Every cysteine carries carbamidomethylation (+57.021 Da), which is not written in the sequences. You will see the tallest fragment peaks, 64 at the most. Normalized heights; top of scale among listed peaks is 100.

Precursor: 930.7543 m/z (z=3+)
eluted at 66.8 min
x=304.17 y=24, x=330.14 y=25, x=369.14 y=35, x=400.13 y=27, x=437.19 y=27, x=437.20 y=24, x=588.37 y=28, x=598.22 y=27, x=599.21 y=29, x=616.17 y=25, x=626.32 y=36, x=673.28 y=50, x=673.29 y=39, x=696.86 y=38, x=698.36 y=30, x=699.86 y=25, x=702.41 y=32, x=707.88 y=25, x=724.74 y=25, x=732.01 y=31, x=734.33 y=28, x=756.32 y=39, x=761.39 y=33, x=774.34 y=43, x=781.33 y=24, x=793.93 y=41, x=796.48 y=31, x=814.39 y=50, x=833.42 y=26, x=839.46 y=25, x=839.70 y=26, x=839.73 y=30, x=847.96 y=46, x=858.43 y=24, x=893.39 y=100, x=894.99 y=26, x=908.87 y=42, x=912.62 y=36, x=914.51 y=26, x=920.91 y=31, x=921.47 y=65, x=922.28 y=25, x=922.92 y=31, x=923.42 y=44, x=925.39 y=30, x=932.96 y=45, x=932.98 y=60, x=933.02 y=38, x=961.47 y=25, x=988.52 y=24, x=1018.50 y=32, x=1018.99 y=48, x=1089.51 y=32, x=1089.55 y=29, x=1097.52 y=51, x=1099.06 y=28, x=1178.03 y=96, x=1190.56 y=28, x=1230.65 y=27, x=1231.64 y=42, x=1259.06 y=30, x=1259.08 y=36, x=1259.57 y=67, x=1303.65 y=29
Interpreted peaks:
y5: 588.37
y6 +N: 702.41
y7 +H: 839.46
y10 +YDI: 1230.65
y12^2 +AI: 707.88
y19^2: 1097.52
y21^2 +YC: 1259.06
y21^3: 839.70
b3 +LCY: 437.19
Putative peptide: LCYCCCSDGSIAIYDIHNQSLIK, 0.90
Formula: C117H184N32O39S4 | Calculated mass: 2789.2281 Da | Precursor error: +4.6 ppm | Intensity explained: 12% | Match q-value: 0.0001 | Neutral mass: 2789.241 Da | Order taken from the database: L1-C2, C5-I11, A12-I13, Y14-I16, Q19-K23

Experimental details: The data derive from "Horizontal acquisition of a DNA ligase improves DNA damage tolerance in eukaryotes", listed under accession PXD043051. The biological material was derived from Adineta vaga. Conditions of this sample: material: whole animal soluble protein extract. Proteolytic enzyme: trypsin. Mass spectrometer used: timsTOF Pro.